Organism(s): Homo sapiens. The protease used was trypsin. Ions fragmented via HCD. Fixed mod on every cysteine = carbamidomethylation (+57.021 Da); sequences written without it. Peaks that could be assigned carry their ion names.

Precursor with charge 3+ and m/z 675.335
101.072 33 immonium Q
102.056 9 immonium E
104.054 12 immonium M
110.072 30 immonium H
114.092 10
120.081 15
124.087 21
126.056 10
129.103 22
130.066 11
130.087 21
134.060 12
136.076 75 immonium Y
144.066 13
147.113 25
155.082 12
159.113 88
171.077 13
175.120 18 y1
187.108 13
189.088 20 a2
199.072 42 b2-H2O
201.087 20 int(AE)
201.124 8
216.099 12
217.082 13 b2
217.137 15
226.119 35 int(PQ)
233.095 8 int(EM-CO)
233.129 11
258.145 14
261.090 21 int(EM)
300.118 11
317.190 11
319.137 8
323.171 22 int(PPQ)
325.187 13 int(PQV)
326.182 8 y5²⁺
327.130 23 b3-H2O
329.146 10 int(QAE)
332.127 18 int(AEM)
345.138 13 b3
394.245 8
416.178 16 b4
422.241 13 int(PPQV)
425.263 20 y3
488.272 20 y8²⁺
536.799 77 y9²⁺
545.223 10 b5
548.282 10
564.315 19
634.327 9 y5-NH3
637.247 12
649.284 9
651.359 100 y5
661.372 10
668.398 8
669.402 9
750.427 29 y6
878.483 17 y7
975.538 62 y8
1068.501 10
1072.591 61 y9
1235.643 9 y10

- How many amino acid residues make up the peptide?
  Its length is 17 residues.

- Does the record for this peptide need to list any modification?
  No modification to report.

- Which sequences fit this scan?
  DTQAEMIYPPQVPEHLR [99%]